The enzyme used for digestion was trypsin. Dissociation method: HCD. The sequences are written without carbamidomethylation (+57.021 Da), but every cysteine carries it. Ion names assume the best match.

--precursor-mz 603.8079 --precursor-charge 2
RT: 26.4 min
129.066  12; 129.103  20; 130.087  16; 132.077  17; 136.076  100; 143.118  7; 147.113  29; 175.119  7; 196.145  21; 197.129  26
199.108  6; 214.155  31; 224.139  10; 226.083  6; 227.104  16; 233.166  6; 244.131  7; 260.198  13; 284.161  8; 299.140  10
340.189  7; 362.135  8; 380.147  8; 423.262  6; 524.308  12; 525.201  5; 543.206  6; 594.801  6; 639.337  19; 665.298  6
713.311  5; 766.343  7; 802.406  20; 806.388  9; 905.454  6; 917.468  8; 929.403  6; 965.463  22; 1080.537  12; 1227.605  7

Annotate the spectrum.
- imm Y, 136.076
- a(2), 214.155
- y(1), 147.113
- y(7), 965.463
- y(1)-H2O, 129.103
- y(6), 802.406
- y(5), 639.337
- y(1)-NH3, 130.087
- y(2), 260.198
- y(4), 524.308
- b(2)-H2O, 224.139
- internal YDT, 380.147
- internal YDT-H2O, 362.135
- b(6)-H2O, 766.343
- y(3), 423.262
- p-H2O²⁺, 594.801
- b(7)-H2O, 929.403
- internal YYDT, 543.206
- b(5)-H2O, 665.298

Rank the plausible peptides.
{"QIYYDTYIK": "99%"}

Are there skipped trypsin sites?
Zero missed sites.